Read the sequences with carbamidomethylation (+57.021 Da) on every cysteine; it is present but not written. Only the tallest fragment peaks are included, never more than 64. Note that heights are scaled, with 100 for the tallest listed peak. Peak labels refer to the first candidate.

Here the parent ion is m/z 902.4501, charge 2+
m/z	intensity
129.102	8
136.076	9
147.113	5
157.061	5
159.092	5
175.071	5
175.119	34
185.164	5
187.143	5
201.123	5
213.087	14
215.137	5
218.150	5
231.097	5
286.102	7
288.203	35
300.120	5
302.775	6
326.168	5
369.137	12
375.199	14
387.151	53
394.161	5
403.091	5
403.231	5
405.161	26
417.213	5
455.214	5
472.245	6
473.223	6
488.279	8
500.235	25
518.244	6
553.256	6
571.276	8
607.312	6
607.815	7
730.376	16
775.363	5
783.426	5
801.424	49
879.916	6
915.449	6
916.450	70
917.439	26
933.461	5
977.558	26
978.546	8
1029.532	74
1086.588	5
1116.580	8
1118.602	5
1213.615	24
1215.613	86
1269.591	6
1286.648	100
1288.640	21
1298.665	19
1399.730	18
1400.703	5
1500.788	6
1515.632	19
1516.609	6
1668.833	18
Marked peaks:
y1+	175.119
y3+	375.199
y4+	488.279
y6+	730.376
y7+	801.424
y8+	916.450
y9+	1029.532
y10+	1215.613
y11+	1286.648
y12+	1399.730
y13+	1500.788
b2+	175.071
b4+	405.161
b5+	518.244
b7+	775.363
b2-H2O+	157.061
b3-H2O+	286.102
b4-H2O+	387.151
b5-H2O+	500.235
b6-H2O+	571.276
internal TI-CO	187.143
internal ET-H2O	213.087
internal TI	215.137
internal ET	231.097
imm. W	159.092
Proposed sequence: SSETIAWLDANQLAER - 99%
PTMs: none
Formula: C77H122N22O28
Mass error: +3.2 ppm
Matched intensity: 63%
Bonds covered: 12 of 15

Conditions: Material from Drosophila melanogaster was analysed. Sample conditions: material: flight muscle. Digestion was done with trypsin. Spectra were recorded on Q Exactive HF using HCD fragmentation.